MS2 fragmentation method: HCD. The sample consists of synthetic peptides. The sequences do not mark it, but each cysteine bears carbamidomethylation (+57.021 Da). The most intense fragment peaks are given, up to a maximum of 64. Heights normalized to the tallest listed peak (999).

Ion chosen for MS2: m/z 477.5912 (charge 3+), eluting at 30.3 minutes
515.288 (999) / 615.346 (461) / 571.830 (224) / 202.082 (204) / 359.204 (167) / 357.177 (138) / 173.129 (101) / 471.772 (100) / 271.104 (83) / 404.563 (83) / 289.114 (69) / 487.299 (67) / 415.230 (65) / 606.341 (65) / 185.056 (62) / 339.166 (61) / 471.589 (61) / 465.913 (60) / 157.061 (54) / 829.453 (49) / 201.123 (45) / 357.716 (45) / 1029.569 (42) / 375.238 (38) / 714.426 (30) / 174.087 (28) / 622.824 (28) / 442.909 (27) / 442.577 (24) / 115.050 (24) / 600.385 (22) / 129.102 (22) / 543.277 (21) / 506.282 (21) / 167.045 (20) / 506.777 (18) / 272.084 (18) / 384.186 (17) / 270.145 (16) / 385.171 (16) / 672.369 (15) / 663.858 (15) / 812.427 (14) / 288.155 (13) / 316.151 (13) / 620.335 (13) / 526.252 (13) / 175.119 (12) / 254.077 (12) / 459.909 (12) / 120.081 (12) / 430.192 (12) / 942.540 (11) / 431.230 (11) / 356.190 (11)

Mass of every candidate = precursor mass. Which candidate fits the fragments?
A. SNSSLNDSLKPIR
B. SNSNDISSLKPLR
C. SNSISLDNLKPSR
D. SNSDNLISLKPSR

SNSISLDNLKPSR, candidate C. Matched b and y ions per candidate: 8 for A, 6 for B, 17 for C and 9 for D.

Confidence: confident
Annotation: 173.129 -> internal-SI-CO; 174.087 -> a2; 175.119 -> y1; 185.056 -> b2-NH3; 201.123 -> internal-SI; 202.082 -> b2; 270.145 -> internal-SIS-H2O; 271.104 -> b3-H2O; 288.155 -> internal-SIS; 289.114 -> b3; 316.151 -> internal-SLD; 357.716 -> y6(2+); 359.204 -> y3; 384.186 -> b4-H2O; 385.171 -> b4-NH3; 415.230 -> y7(2+); 430.192 -> internal-SLDN; 471.589 -> p-H2O(3+); 471.772 -> y8(2+); 487.299 -> y4; 506.282 -> y9-H2O(2+); 506.777 -> y9-NH3(2+); 515.288 -> y9(2+); 571.830 -> y10(2+); 600.385 -> y5; 606.341 -> y11-H2O(2+); 615.346 -> y11(2+); 663.858 -> y12-NH3(2+); 672.369 -> y12(2+); 714.426 -> y6; 812.427 -> y7-NH3; 829.453 -> y7; 942.540 -> y8; 1029.569 -> y9